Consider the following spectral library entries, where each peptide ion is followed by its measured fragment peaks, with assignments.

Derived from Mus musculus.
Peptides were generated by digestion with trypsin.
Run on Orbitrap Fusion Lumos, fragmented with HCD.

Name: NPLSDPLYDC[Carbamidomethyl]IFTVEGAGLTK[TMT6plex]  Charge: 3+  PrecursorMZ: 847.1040
• 120.08 — 32 [immonium F],
• 133.04 — 9 [immonium C(cam)],
• 133.06 — 6,
• 136.08 — 17 [immonium Y],
• 173.13 — 13 [int. LS-CO],
• 178.20 — 24,
• 183.15 — 10 [int. PL-CO],
• 195.08 — 4 [b2-NH3],
• 201.12 — 10 [int. LS],
• 211.14 — 9 [int. PL],
• 212.10 — 12 [b2],
• 221.13 — 4 [int. FT-CO],
• 229.12 — 5 [int. VE],
• 230.17 — 27 [intact tag],
• 231.11 — 13 [int. FT-H2O],
• 246.13 — 5,
• 249.12 — 4 [int. FT],
• 266.15 — 6,
• 276.07 — 9 [int. DC[Carbamidomethyl]],
• 279.10 — 9 [int. YD],
• 298.14 — 5,
• 307.18 — 5 [b3-H2O],
• 308.16 — 16 [b3-NH3],
• 325.19 — 18 [b3],
• 348.12 — 11,
• 376.28 — 58 [y1],
• 389.15 — 4 [int. DC[Carbamidomethyl]I],
• 395.19 — 8 [b4-NH3],
• 412.22 — 7 [b4],
• 413.20 — 17 [int. PLSD],
• 439.13 — 6 [int. YDC[Carbamidomethyl]],
• 477.32 — 100 [y2],
• 488.25 — 4,
• 489.23 — 20 [int. DPLY],
• 509.24 — 11 [b5-H2O],
• 527.25 — 20 [b5],
• 558.26 — 5,
• 590.41 — 26 [y3],
• 624.30 — 8 [b6],
• 647.43 — 85 [y4],
• 649.27 — 7 [int. PLYDC[Carbamidomethyl]],
• 689.85 — 4,
• 690.35 — 5,
• 718.47 — 21 [y5],
• 737.38 — 36 [b7],
• 757.48 — 5 [y6-H2O],
• 762.35 — 5 [int. PLYDC[Carbamidomethyl]I],
• 775.49 — 56 [y6],
• 858.40 — 5,
• 886.52 — 10 [y7-H2O],
• 900.44 — 20 [b8],
• 904.53 — 33 [y7],
• 971.49 — 8,
• 1003.60 — 10 [y8],
• 1015.47 — 14 [b9],
• 1084.49 — 19,
• 1084.57 — 4,
• 1104.64 — 6 [y9],
• 1175.50 — 17 [b10],
• 1176.50 — 23 [b10 isotope],
• 1212.63 — 5,
• 1252.72 — 4,
• 1288.59 — 7 [b11],
• 1289.59 — 12
Assignment confidence: 99%